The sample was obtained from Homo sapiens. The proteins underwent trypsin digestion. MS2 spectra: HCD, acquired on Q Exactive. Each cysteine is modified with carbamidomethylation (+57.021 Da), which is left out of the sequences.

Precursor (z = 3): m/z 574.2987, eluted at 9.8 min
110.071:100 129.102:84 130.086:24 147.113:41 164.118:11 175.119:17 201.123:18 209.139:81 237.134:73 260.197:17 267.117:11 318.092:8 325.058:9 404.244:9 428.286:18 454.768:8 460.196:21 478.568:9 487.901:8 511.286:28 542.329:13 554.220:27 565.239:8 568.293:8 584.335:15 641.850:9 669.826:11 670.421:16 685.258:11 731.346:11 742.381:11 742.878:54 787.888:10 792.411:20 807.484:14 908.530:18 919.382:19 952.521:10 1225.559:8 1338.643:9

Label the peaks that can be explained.
147.113 -> y1 +K, 260.197 -> y2 +L, 428.286 -> y4 +PA, 542.329 -> y5 +N, 670.421 -> y6 +K, 807.484 -> y7 +H, 404.244 -> y7(2+), 908.530 -> y8 +T, 454.768 -> y8(2+), 584.335 -> y10(2+) +MK, 641.850 -> y11(2+) +D, 742.878 -> y13(2+) +SD, 792.411 -> y14(2+) +V, 237.134 -> b2 +HV, 554.220 -> b5 +SDD, 685.258 -> b6 +M, 731.346 -> b13(2+), 787.888 -> b14(2+) +L, 129.102 -> y1-H2O, 130.086 -> y1-NH3, 209.139 -> a2, 568.293 -> precursor-H2O(3+), 318.092 -> int. SDD, 110.071 -> immonium H

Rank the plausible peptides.
HVSDDMKTHKNPALK
Estimated probability: 0.99
Alternatives: none

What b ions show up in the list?
b2, b5, b6, b13 and b14.